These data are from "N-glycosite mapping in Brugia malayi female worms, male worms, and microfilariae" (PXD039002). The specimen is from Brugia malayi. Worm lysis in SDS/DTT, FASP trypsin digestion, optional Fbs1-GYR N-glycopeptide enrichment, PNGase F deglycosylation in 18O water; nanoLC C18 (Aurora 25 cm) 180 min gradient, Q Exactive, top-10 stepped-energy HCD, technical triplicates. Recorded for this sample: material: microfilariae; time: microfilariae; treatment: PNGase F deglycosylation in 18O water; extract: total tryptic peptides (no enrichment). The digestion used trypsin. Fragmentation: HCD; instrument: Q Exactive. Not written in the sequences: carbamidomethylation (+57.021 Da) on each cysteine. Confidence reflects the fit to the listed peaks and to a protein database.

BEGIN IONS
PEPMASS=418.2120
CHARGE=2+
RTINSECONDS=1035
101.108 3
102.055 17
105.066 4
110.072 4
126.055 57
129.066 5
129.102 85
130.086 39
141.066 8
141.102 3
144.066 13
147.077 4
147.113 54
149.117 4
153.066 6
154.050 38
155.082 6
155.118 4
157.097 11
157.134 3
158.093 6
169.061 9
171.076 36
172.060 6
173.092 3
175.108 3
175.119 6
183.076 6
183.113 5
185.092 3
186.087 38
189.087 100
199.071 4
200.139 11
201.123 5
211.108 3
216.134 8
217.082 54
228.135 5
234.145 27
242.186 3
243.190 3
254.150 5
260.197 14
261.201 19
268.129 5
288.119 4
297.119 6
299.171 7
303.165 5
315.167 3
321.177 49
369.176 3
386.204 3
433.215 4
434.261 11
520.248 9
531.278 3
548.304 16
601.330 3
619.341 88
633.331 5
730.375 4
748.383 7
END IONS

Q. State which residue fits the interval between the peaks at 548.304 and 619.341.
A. It works out to 71.037, which fits alanine (A) (residue mass 71.037).

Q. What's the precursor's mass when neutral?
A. It is 834.409 Da, since (m/z − 1.00728) × 2 gives that value.

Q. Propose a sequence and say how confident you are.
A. SEANISSK
Estimated confidence: near certain, 99%

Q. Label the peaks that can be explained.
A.
m/z 189.087: a2
m/z 619.341: y6
m/z 129.102: y1-H2O
m/z 147.113: y1
m/z 217.082: b2
m/z 321.177: y3
m/z 130.086: y1-NH3
m/z 186.087: int. AN
m/z 234.145: y2
m/z 102.055: E immonium
m/z 548.304: y5
m/z 434.261: y4
m/z 200.139: int. NI-CO
m/z 216.134: y2-H2O
m/z 299.171: int. ANI
m/z 748.383: y7
m/z 158.093: int. AN-CO
m/z 228.135: int. NI
m/z 183.113: int. IS-H2O
m/z 201.123: int. IS
m/z 303.165: y3-H2O
m/z 730.375: y7-H2O
m/z 288.119: b3
m/z 199.071: b2-H2O
m/z 601.330: y6-H2O
m/z 386.204: int. ANIS
m/z 531.278: y5-NH3
m/z 315.167: int. NIS
m/z 101.108: K immonium

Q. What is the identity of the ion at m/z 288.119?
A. It is b3 at m/z 288.119: the first 3 residues (SEA), charge 1+.

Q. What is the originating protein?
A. Bm4012, isoform c (Bma-hrp-1.2, A0A0K0JCT4), residues 105 to 112; it is shared, with other genes numbering 2.

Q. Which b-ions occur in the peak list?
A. b2 and b3.

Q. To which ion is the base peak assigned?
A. m/z 189.087 is due to a2, that is, the first 2 residues (SE), charge 1+, minus CO.